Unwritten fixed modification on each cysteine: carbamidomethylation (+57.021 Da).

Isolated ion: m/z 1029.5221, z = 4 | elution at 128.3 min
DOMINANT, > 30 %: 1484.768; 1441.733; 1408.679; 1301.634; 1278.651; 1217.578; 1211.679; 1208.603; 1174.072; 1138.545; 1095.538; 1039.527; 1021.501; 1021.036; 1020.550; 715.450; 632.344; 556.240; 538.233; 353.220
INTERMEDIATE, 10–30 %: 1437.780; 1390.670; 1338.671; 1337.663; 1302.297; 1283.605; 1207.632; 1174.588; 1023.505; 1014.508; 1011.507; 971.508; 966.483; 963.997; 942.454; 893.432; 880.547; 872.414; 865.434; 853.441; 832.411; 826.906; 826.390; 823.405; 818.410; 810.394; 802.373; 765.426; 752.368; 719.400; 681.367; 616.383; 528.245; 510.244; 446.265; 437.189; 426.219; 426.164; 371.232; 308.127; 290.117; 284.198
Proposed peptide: LVAAGAQLRPFSPEIMSASFDAANQTYAEIEAGNATFKK
Probability: 90%
Modified residues: none; Chemical formula: C183H284N48O58S; Precursor error: +3.0 ppm; Matched intensity: 33%; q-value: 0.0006; Measured neutral mass: 4114.059 Da
Assignments:
284.198: b3
290.117: internal MSA
719.400: b14++
765.426: y7
826.906: y15-H2O++
880.547: b9
893.432: y25+++
963.997: b19++
1021.501: y19++
1138.545: y21++
1174.072: y22++
1207.632: y11
1211.679: b12
1217.578: y23++
1278.651: y12
1301.634: y37+++
1337.663: b26++
1437.780: b14
1441.733: y13

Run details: The protease here was trypsin. Mass spectrometer: Q Exactive.